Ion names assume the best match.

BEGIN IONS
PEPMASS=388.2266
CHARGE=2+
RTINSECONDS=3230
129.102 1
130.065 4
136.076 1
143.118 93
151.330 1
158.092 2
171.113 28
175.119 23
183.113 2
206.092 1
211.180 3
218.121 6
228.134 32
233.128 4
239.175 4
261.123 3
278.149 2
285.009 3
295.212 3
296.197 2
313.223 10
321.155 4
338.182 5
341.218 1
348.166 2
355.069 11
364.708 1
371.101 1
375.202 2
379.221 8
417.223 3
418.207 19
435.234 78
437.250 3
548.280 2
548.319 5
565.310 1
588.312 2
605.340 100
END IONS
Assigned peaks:
* 175.119 = y1+
* 338.182 = y2+
* 435.234 = y3+
* 548.319 = y4+
* 605.340 = y5+
* 171.113 = b2+
* 228.134 = b3+
* 341.218 = b4+
* 158.092 = y1-NH3+
* 321.155 = y2-NH3+
* 417.223 = y3-H2O+
* 418.207 = y3-NH3+
* 588.312 = y5-NH3+
* 143.118 = a2+
* 313.223 = a4+
* 379.221 = prec-H2O++
* 233.128 = internal-PY-CO
* 261.123 = internal-PY
* 136.076 = immonium Y
Sequences that fit:
1. GLGLPYR (confidence 99%)
Mods: none
Chemical formula: C36H58N10O9
Monoisotopic mass: 774.4388 Da
Intensity explained: 89%
Bonds covered: 5 of 6
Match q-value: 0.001
From protein: Glutamate--tRNA ligase, mitochondrial (A0A0F7SPN7)
Position in protein: 857-863
Taxon: Phaffia rhodozyma
Observed mass: 774.439 Da
Residues the ladder does not order: G1-L2

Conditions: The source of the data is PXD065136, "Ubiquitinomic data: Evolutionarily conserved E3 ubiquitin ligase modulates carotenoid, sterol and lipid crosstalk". The specimen is from Phaffia rhodozyma. The sample: strain: CBS 6938; material: cells; time: 12 h culture; extract: K-ε-GG ubiquitin remnant peptide enrichment. Proteins were digested with trypsin. Spectra were recorded on Q Exactive HF-X using HCD fragmentation.